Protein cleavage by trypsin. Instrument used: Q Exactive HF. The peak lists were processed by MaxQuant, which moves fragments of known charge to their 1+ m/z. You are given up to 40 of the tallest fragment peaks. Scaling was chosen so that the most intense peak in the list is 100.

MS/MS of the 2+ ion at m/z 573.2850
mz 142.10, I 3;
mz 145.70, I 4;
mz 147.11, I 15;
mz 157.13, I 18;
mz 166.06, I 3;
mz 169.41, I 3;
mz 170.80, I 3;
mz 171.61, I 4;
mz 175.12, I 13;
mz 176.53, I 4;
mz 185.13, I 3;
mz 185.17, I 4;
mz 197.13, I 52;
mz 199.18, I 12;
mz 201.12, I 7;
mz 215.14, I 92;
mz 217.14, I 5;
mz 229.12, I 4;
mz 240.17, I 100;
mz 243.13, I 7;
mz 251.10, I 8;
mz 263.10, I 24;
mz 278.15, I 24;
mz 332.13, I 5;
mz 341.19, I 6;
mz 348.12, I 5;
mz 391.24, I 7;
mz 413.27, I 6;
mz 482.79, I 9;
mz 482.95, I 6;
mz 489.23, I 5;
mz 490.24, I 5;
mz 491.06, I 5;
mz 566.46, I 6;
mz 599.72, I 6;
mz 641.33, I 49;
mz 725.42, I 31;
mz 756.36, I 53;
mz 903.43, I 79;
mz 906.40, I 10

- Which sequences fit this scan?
  EIFDSYIMK
How sure: 0.90
Could also be: none

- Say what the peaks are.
  147.11 y1 | 215.14 a2 | 243.13 b2 | 251.10 internal SY | 263.10 internal FD | 278.15 y2 | 391.24 y3 | 641.33 y5 | 756.36 y6 | 903.43 y7

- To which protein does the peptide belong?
  Beta-adrenergic receptor kinase 1 (Grk2, Q99MK8), residues 107 to 115.

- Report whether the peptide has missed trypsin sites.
  No missed cleavages.